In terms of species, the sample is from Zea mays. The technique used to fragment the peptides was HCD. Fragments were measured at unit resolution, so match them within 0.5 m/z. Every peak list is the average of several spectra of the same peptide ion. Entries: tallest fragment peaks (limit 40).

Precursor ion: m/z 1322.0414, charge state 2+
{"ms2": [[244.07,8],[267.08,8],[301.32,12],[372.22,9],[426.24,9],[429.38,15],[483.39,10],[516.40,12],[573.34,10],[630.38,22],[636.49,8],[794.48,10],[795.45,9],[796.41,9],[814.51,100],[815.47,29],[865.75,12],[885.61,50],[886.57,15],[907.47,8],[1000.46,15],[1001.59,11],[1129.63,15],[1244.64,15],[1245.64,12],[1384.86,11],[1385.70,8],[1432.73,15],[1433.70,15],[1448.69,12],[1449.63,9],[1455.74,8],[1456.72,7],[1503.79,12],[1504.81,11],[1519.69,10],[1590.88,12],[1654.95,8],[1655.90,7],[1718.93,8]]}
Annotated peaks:
301.32,y3 +GPK
372.22,y4 +A
429.38,y5 +G
516.40,y6 +S
573.34,y7 +G
630.38,y8 +G
814.51,y10 +PS
885.61,y11 +A
1000.46,y12 +D
1129.63,y13 +E
1244.64,y14 +D
1432.73,y16 +GM
1503.79,y17 +A
794.48,b8
267.08,a2
815.47,y10 M+1
886.57,y11 M+1
1001.59,y12 M+1
1245.64,y14 M+1
1433.70,y16 M+1
1504.81,y17 M+1
ID: MYQGEGAGM[Oxidation]GAAAGMDEDAPSGGSGAGPK
Estimated confidence: 40%
Other contenders: MYQGEGAGMGAAAGM[Oxidation]DEDAPSGGSGAGPK (40%); M[Oxidation]YQGEGAGMGAAAGMDEDAPSGGSGAGPK (15%)
The doubt is over which residue is modified.